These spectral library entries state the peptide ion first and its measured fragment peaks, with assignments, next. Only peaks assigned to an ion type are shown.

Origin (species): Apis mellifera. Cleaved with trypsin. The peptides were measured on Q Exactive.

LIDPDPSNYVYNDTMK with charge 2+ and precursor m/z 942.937
129.102 = 3 [y1-H2O+]
130.086 = 2 [y1-NH3+]
136.076 = 2 [Y immonium]
147.113 = 4 [y1+]
157.097 = 3 [int. PS-CO]
167.082 = 2 [int. PS-H2O]
185.092 = 17 [int. PS]
199.180 = 39 [a2+]
213.087 = 22 [int. DP]
227.175 = 12 [b2+]
229.118 = 3 [int. ID]
278.114 = 2 [int. NY]
278.153 = 5 [y2+]
281.124 = 2 [int. PSN-H2O]
299.134 = 6 [int. PSN]
328.114 = 19 [int. DPD]
342.202 = 14 [b3+]
377.182 = 2 [int. NYV]
379.202 = 8 [y3+]
393.139 = 2 [int. YND]
397.170 = 2 [int. PDPS]
462.198 = 10 [int. PSNY]
494.225 = 3 [y4+]
561.267 = 7 [int. PSNYV]
591.242 = 2 [y5-NH3+]
608.271 = 15 [y5+]
657.786 = 1 [y11-NH3++]
753.318 = 2 [y6-H2O+]
754.305 = 2 [y6-NH3+]
771.333 = 55 [y6+]
870.401 = 32 [y7+]
1033.463 = 23 [y8+]
1147.505 = 17 [y9+]
1234.541 = 10 [y10+]
1313.574 = 4 [y11-H2O+]
1314.560 = 10 [y11-NH3+]
1331.592 = 100 [y11+]
1446.627 = 9 [y12+]
1543.676 = 10 [y13+]
Conf.: 0.99

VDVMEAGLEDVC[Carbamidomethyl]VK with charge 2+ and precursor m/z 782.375
129.102 = 30 [y1-H2O+]
130.086 = 12 [y1-NH3+]
147.112 = 21 [y1+]
171.112 = 7 [int. GL]
187.107 = 20 [a2+]
203.121 = 8 [int. VM-CO]
215.101 = 45 [b2+]
231.117 = 7 [int. VM]
260.105 = 8 [int. VC[Carbamidomethyl]]
261.090 = 31 [int. ME]
314.170 = 54 [b3+]
332.126 = 10 [int. MEA]
344.145 = 7 [int. EDV]
346.141 = 12 [int. DVM]
406.213 = 58 [y3+]
475.185 = 12 [int. DVME]
505.279 = 31 [y4+]
620.303 = 36 [y5+]
749.347 = 17 [y6+]
919.458 = 100 [y8+]
990.483 = 71 [y9+]
1101.520 = 13 [y10-H2O+]
1119.530 = 42 [y10+]
1250.566 = 19 [y11+]
Conf.: 0.99

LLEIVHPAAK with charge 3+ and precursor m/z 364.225
110.072 = 100 [H immonium]
129.102 = 72 [y1-H2O+]
130.087 = 34 [y1-NH3+]
147.113 = 41 [y1+]
199.180 = 62 [a2+]
201.124 = 10 [y2-NH3+]
218.150 = 29 [y2+]
227.175 = 13 [b2+]
240.133 = 19 [int. PAA]
262.151 = 14 [y5++]
350.218 = 15 [int. IVH]
368.229 = 5 [y7++]
386.240 = 92 [y4+]
523.298 = 15 [y5+]
622.367 = 20 [y6+]
Conf.: 0.99

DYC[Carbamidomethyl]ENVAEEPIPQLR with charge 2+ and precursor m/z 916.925
133.043 = 18 [C(cam) immonium]
175.119 = 6 [y1+]
226.118 = 8 [int. PQ]
251.102 = 12 [a2+]
279.097 = 7 [b2+]
285.152 = 7 [int. NVA]
288.205 = 5 [y2+]
290.081 = 21 [int. C[Carbamidomethyl]E]
496.286 = 10 [y4-NH3+]
513.312 = 70 [y4+]
723.454 = 100 [y6+]
781.272 = 9 [b6+]
852.486 = 35 [y7+]
981.527 = 45 [y8+]
1052.573 = 96 [y9+]
1265.680 = 12 [y11+]
1394.701 = 10 [y12+]
Conf.: 0.99